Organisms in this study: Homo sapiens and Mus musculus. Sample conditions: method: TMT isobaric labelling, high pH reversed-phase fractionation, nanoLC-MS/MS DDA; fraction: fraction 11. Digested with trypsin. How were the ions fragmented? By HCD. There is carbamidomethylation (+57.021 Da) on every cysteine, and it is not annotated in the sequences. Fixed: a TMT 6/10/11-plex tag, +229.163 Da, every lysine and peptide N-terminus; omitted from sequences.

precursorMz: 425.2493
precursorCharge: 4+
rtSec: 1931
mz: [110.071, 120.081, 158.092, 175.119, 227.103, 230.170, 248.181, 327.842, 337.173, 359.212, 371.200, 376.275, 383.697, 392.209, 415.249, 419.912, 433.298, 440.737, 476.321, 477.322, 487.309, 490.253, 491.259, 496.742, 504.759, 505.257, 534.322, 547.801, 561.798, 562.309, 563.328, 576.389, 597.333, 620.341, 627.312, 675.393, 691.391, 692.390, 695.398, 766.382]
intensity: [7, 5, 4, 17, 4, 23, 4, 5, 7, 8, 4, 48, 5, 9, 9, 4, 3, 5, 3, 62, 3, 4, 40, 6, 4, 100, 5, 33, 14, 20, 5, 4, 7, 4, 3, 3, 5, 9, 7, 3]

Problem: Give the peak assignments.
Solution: y1 +K (376.275), y2 +T (477.322), y3 +V (576.389), b1 +E (359.212), b2 +M (490.253), b3 +H (627.312), b4(2+) +R (392.209), b5(2+) +P (440.737), b6(2+) +E (505.257), b6(3+) (337.173), b7(2+) +L (561.798), b4-NH3 (766.382), b4-NH3(2+) (383.697), b6-NH3(2+) (496.742), int(PE) (227.103), imm H (110.071), tag ion (230.170)

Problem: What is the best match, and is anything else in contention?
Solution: EMHRPELVTK
Confidence: 0.99

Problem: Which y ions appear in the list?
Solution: y1, y2 and y3.

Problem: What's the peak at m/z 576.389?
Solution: m/z 576.389 is labelled y3, which refers to the last 3 residues (VTK), charge 1+.

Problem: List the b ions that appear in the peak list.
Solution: b1, b2, b3, b4, b5, b6 and b7.

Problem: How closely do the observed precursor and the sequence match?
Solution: Compared with the calculated m/z (425.2498), the error amounts to -1.1 ppm.